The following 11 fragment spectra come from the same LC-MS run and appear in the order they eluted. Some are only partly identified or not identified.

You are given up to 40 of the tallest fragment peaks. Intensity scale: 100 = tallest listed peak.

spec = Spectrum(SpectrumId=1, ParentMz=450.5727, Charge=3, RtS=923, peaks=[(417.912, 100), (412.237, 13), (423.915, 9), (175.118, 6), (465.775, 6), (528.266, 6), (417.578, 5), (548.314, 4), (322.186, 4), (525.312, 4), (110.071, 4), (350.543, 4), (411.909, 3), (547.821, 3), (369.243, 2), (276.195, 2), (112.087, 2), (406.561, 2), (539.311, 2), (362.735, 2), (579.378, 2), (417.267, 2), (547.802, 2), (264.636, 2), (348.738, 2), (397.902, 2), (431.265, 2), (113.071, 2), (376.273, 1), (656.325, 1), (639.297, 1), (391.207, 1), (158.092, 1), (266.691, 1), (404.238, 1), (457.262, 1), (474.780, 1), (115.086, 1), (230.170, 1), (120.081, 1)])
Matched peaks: y(1) = 175.118, y(2) = 322.186, b(4)++ = 362.735, b(5)++ = 431.265, y(1)-NH3 = 158.092, y(3)-H3PO4 = 391.207, y(4)-H3PO4 = 528.266, y(4)-H3PO4++ = 264.636, y(5)-H3PO4 = 656.325, b(3)-NH3 = 579.378, b(6)-H3PO4++ = 465.775, b(7)-H3PO4++ = 539.311, prec-H3PO4+++ = 417.912, Imm-H = 110.071, Imm-R-NH3 = 112.087, Imm-F = 120.081, intact tag = 230.170
Leading candidate: (+229.16)-RPIQHS(+79.97)FR (confidence 99%)
Formula: C54[13C]4H94N18[15N]O16P
Species: Danio rerio

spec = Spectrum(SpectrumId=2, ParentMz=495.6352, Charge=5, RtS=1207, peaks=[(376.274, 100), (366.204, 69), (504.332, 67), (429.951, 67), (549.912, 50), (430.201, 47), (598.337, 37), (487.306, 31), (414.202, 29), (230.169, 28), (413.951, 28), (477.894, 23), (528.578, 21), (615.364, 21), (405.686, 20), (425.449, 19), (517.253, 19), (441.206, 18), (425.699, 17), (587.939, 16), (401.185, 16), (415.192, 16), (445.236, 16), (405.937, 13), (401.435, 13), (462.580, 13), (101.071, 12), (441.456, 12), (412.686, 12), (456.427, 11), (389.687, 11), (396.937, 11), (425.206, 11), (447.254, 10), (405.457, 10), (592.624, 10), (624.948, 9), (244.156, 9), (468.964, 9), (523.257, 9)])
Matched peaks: y(1) = 376.274, y(2) = 504.332, b(4)++ = 415.192, b(9)+++ = 477.894, y(2)-NH3 = 487.306, y(2)-NH3++ = 244.156, y(3)-NH3 = 615.364, b(4)-H3PO4++ = 366.204, Imm-Q = 101.071, intact tag = 230.169
Leading candidate: (+229.16)-ERFS(+79.97)PPRHDM(+15.99)S(+79.97)PQQK(+229.16) (confidence 90%)
Formula: C94[13C]8H164N28[15N]2O35P2S
Species: Danio rerio

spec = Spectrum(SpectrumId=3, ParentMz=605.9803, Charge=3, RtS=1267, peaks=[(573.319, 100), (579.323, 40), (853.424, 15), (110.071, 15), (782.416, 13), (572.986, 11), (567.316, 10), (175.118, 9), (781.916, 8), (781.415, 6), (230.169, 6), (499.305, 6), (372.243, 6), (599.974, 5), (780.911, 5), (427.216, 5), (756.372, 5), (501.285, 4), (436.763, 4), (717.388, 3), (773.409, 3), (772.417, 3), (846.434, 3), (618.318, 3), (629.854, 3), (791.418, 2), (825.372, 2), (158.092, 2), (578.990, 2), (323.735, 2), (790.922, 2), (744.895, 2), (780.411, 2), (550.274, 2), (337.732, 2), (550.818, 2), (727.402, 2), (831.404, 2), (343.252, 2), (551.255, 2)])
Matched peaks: y(1) = 175.118, y(6) = 618.318, y(7) = 717.388, y(8) = 846.434, b(2)++ = 337.732, b(5)++ = 550.274, y(1)-NH3 = 158.092, b(3)-H3PO4++ = 372.243, b(4)-H3PO4++ = 436.763, b(5)-H3PO4++ = 501.285, b(6)-H3PO4++ = 550.818, b(8)-H3PO4++ = 629.854, b(11)-H3PO4++ = 772.417, prec-H3PO4+++ = 573.319, prec-H2O+++ = 599.974, intact tag = 230.169
Leading candidate: (+229.16)-SK(+229.16)S(+79.97)EEVGTVGER (confidence 80%) / (+229.16)-S(+79.97)K(+229.16)SEEVGTVGER (confidence 15%)
Species: Danio rerio

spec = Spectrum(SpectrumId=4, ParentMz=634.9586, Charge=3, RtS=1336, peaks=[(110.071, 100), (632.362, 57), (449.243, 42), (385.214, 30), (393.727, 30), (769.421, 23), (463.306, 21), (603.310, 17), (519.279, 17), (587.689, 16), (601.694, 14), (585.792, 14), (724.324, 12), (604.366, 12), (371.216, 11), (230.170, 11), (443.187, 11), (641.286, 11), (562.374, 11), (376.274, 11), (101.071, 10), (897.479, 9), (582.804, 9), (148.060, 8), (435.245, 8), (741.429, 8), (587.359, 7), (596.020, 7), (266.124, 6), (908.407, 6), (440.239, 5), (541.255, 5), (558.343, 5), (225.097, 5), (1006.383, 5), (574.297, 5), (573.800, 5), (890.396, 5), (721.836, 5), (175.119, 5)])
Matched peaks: y(1) = 148.060, y(4) = 443.187, y(6) = 641.286, y(9) = 1006.383, b(3) = 519.279, b(4) = 632.362, b(5) = 769.421, b(5)++ = 385.214, b(6) = 897.479, b(6)++ = 449.243, y(7)-H3PO4 = 724.324, y(9)-H3PO4 = 908.407, b(6)-H2O++ = 440.239, b(9)-H3PO4++ = 582.804, b(11)-H2O++ = 721.836, a(4) = 604.366, a(5) = 741.429, internal HS = 225.097, internal HQ = 266.124, Imm-Q = 101.071, Imm-H = 110.071, intact tag = 230.170
Leading candidate: (+229.16)-TMGLHQPST(+79.97)PTHSAE (confidence 90%) / (+229.16)-TMGLHQPS(+79.97)TPTHSAE (confidence 5%)
Formula: C74[13C]4H125N21[15N]O29PS
Species: Danio rerio

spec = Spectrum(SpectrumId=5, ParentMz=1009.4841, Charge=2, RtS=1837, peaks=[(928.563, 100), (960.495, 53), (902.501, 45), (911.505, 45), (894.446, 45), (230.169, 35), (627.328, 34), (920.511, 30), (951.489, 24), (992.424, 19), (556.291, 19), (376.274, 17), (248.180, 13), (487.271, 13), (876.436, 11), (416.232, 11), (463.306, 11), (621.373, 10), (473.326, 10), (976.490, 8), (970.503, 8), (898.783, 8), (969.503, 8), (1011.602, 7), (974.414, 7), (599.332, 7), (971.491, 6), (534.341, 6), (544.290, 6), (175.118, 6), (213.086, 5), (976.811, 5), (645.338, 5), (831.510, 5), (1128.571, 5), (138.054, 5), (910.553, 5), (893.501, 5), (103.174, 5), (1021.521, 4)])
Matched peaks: y(1) = 376.274, y(2) = 463.306, y(3) = 534.341, y(4) = 621.373, y(6) = 831.510, y(7) = 928.563, b(2) = 416.232, b(3) = 487.271, b(5) = 645.338, y(7)-H2O = 910.553, y(8)-H3PO4 = 1011.602, b(4)-H2O = 556.291, b(5)-H2O = 627.328, b(8)-H3PO4 = 992.424, prec-H3PO4++ = 960.495, intact tag = 230.169
Leading candidate: (+229.16)-GEASAPS(+79.97)T(+79.97)PPISASK(+229.16) (confidence 65%) / (+229.16)-GEAS(+79.97)APST(+79.97)PPISASK(+229.16) (confidence 30%)
Species: Danio rerio

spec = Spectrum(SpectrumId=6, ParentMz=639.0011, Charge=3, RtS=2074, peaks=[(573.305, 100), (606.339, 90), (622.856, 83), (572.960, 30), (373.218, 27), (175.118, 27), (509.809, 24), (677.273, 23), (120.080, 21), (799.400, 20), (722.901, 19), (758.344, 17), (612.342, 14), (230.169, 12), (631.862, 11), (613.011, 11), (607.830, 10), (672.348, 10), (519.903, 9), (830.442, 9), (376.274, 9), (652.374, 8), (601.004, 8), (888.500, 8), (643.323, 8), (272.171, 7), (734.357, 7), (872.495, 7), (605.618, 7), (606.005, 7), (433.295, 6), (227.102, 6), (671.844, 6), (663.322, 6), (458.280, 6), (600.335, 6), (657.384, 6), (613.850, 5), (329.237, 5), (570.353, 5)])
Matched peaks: y(1) = 175.118, y(3) = 373.218, y(11)++ = 671.844, b(1) = 329.237, b(2) = 458.280, b(3) = 573.305, b(5) = 799.400, y(6)-H3PO4 = 652.374, y(9)-H3PO4++ = 509.809, b(11)-H3PO4++ = 722.901, prec-H3PO4+++ = 606.339, internal PE = 227.102, intact tag = 230.169, y(11)++ isotope = 672.348
Leading candidate: (+229.16)-VEDPEIPRPLS(+79.97)PTR (confidence 99%)
Formula: C78[13C]4H137N21[15N]O28P
Species: Danio rerio

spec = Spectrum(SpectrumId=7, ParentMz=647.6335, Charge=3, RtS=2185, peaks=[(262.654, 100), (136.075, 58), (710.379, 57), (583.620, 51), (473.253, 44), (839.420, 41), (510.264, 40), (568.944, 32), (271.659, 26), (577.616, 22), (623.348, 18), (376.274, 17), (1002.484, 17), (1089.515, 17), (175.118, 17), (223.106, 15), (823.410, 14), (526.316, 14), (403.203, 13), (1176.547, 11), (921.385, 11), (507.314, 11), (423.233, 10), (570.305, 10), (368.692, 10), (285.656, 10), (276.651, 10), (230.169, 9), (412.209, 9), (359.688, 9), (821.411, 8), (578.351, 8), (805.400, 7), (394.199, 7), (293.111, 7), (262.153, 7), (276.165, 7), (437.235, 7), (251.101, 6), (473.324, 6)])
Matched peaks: y(1) = 175.118, y(2) = 276.165, y(3) = 423.233, y(4) = 510.264, y(5) = 623.348, y(6) = 710.379, y(7) = 839.420, y(8) = 1002.484, y(9) = 1089.515, y(10) = 1176.547, y(7)-H2O = 821.411, b(3)-H3PO4 = 473.253, b(4)-H3PO4 = 570.305, b(7)-H2O = 921.385, internal SY-CO = 223.106, internal SY = 251.101, internal YE = 293.111, Imm-Y = 136.075, intact tag = 230.169
Leading candidate: (+229.16)-SSS(+79.97)PPSSYESLSFTR (confidence 60%) / (+229.16)-SS(+79.97)SPPSSYESLSFTR (confidence 25%) / (+229.16)-S(+79.97)SSPPSSYESLSFTR (confidence 10%)

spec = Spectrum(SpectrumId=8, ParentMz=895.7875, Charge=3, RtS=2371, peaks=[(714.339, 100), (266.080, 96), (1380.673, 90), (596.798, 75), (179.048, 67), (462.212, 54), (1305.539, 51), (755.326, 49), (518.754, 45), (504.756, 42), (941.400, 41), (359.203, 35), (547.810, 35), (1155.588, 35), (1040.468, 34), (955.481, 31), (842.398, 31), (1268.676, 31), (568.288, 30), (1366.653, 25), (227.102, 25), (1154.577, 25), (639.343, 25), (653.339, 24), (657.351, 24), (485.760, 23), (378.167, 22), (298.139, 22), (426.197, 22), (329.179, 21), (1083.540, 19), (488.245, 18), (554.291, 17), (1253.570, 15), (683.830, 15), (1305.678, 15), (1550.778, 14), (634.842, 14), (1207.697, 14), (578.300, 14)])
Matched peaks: y(3) = 359.203, y(4) = 488.245, y(6) = 714.339, y(7) = 842.398, y(8) = 955.481, y(9) = 1083.540, y(10) = 1154.577, y(12) = 1380.673, y(14) = 1550.778, b(4) = 755.326, b(4)++ = 378.167, b(6)++ = 462.212, b(7)++ = 518.754, b(8)++ = 568.288, b(9)++ = 596.798, b(10) = 1305.678, b(10)++ = 653.339, b(4)-H3PO4 = 657.351, b(4)-H3PO4++ = 329.179, b(9)-H3PO4++ = 547.810, b(10)-H3PO4 = 1207.697, internal PE = 227.102, internal PEA = 298.139, internal PEAQ = 426.197, y(10) isotope = 1155.588
Leading candidate: (+229.16)-RS(+79.97)SDPALVGLPEAQLQPEEPSR (confidence 65%) / (+229.16)-RSS(+79.97)DPALVGLPEAQLQPEEPSR (confidence 35%)
Species: Danio rerio

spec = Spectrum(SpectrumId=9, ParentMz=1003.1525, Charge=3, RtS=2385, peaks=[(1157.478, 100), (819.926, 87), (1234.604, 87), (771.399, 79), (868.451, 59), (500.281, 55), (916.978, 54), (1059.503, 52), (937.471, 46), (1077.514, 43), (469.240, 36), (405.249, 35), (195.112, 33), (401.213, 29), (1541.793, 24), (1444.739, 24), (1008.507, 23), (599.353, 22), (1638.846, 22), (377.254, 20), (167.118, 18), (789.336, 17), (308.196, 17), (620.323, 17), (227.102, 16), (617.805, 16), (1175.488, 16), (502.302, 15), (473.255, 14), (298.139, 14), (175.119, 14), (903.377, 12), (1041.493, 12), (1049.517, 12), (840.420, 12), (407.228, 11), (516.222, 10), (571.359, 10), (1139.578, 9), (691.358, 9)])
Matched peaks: y(1) = 175.119, y(3) = 401.213, y(4) = 500.281, y(7) = 840.420, y(8) = 937.471, y(8)++ = 469.240, y(9) = 1008.507, y(11) = 1234.604, y(11)++ = 617.805, y(13) = 1444.739, y(14) = 1541.793, y(14)++ = 771.399, y(15) = 1638.846, y(15)++ = 819.926, y(16)++ = 868.451, y(17)++ = 916.978, b(5) = 789.336, b(6) = 903.377, b(9) = 1175.488, b(3)-H3PO4 = 473.255, b(4)-H3PO4 = 620.323, b(5)-H3PO4 = 691.358, b(9)-H3PO4 = 1077.514, b(9)-H2O = 1157.478, internal PP-CO = 167.118, internal PP = 195.112, internal PE = 227.102, internal PEA = 298.139, internal PPI = 308.196, internal PPPI = 405.249, internal PPPPI = 502.302, internal PPPPPI = 599.353
Leading candidate: (+229.16)-SSS(+79.97)FANQGSPPPPPIPEAPPQDVPER (confidence 45%) / (+229.16)-SS(+79.97)SFANQGSPPPPPIPEAPPQDVPER (confidence 30%) / (+229.16)-S(+79.97)SSFANQGSPPPPPIPEAPPQDVPER (confidence 25%)
Species: Danio rerio

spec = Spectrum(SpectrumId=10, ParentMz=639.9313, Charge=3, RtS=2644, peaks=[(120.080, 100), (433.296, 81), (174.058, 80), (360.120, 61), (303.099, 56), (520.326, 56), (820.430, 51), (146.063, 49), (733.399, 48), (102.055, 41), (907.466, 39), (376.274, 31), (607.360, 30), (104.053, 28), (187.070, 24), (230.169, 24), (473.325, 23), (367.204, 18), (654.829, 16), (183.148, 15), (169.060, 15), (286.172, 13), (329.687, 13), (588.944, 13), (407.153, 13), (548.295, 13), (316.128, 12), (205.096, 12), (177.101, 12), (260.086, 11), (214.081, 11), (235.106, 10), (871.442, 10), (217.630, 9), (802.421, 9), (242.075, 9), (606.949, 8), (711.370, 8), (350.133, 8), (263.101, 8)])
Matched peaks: y(1) = 376.274, y(2) = 433.296, y(3) = 520.326, y(4) = 607.360, b(1) = 174.058, b(2) = 303.099, b(3) = 360.120, y(6)-H3PO4 = 733.399, y(6)-H3PO4++ = 367.204, y(7)-H3PO4 = 820.430, y(8)-H3PO4 = 907.466, a(1) = 146.063, internal EG-H2O = 169.060, internal GF-CO = 177.101, internal EG = 187.070, internal GF = 205.096, internal FS = 235.106, internal GSD-H2O = 242.075, internal GSD = 260.086, internal DF = 263.101, internal SDF = 350.133, internal FGSD = 407.153, Imm-E = 102.055, Imm-M = 104.053, Imm-F = 120.080, intact tag = 230.169
Leading candidate: (+42.01)-MEGFGSDFSSGS(+79.97)SSGK(+229.16) (confidence 98%)
Formula: C74[13C]4H118N18[15N]O33PS
Species: Danio rerio

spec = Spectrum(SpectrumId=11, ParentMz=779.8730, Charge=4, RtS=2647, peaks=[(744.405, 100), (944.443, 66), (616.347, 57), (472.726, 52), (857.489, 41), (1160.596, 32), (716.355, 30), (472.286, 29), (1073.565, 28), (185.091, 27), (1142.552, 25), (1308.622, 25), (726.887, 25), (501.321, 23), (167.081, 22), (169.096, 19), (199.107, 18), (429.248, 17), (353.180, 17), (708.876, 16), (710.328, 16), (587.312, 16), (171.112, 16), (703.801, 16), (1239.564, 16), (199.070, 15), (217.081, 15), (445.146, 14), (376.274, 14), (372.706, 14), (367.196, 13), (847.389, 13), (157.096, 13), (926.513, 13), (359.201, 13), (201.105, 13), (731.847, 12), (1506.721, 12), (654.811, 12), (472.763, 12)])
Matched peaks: y(3) = 359.201, y(4) = 472.286, y(5) = 587.312, y(6) = 716.355, y(7) = 847.389, y(8) = 944.443, y(8)++ = 472.726, y(10) = 1142.552, y(12)++ = 703.801, b(3) = 501.321, b(4) = 616.347, b(5) = 744.405, b(6) = 857.489, b(8) = 1073.565, b(9) = 1160.596, y(12)-H3PO4 = 1308.622, y(12)-H3PO4++ = 654.811, y(14)-H3PO4 = 1506.721, b(7)-H2O = 926.513, internal SP-CO = 157.096, internal SP-H2O = 167.081, internal PA = 169.096, internal PT-CO = 171.112, internal SP = 185.091, internal SE-H2O = 199.070, internal PT = 199.107, internal SE = 217.081, internal PSPA = 353.180, internal PAPT = 367.196
Leading candidate: (+229.16)-GTLDQLSESPSPAPTPS(+79.97)PTPMEDISPR (confidence 98%)
Formula: C127[13C]4H212N32[15N]O50PS
Species: Danio rerio

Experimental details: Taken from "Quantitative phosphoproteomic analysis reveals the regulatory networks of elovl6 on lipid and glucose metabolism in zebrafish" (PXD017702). Sample: Danio rerio. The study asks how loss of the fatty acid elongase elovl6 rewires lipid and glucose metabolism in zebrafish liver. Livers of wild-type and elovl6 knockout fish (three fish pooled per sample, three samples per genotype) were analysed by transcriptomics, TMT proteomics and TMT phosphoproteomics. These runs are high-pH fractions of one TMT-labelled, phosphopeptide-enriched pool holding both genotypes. Recorded for this sample: material: liver; extract: IMAC phosphopeptide enrichment; tmt mix: wild type and elovl6 knockout livers. Digestion protease: trypsin. Precursors were fragmented using HCD; instrument: Q Exactive Plus.